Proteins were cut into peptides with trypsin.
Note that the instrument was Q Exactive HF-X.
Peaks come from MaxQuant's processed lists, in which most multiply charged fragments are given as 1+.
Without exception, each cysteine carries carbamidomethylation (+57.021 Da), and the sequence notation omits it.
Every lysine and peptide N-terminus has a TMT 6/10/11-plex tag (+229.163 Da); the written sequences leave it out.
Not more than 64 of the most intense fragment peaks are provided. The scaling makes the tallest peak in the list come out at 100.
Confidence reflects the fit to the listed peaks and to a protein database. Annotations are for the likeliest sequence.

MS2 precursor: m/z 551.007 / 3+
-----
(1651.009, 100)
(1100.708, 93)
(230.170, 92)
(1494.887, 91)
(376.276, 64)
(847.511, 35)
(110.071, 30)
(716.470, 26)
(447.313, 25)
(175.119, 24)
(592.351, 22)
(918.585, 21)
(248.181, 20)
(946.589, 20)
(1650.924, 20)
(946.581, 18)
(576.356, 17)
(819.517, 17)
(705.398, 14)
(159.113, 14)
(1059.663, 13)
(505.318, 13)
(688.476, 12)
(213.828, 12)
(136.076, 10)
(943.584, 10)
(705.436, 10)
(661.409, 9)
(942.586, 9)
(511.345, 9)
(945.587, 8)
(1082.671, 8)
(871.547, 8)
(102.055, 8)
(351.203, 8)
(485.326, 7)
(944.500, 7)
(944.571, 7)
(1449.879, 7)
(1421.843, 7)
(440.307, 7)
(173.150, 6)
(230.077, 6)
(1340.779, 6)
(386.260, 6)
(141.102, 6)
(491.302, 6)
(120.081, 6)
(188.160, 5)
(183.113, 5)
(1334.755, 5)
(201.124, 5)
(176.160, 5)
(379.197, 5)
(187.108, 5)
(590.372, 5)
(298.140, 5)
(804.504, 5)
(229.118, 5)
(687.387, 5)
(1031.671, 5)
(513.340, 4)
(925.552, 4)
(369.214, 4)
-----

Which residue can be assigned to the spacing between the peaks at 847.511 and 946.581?
A residue mass of 99.068, that of valine (V), matches the observed gap of 99.070.

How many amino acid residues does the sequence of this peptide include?
8 residues long.

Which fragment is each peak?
{"y1": 376.276, "y2": 505.318, "y3": 592.351, "y4": 705.436, "y5": 804.504, "b2": 716.470, "b3": 847.511, "b4": 946.581, "b5": 1059.663, "a2": 688.476, "a3": 819.517, "a4": 918.585, "a5": 1031.671, "prec": 1651.009, "Imm-E": 102.055, "tag ion": 230.170}

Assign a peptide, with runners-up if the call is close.
KEMVLSEK
Probability correct: 99%

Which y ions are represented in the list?
y1, y2, y3, y4 and y5.

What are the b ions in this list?
b2, b3, b4 and b5.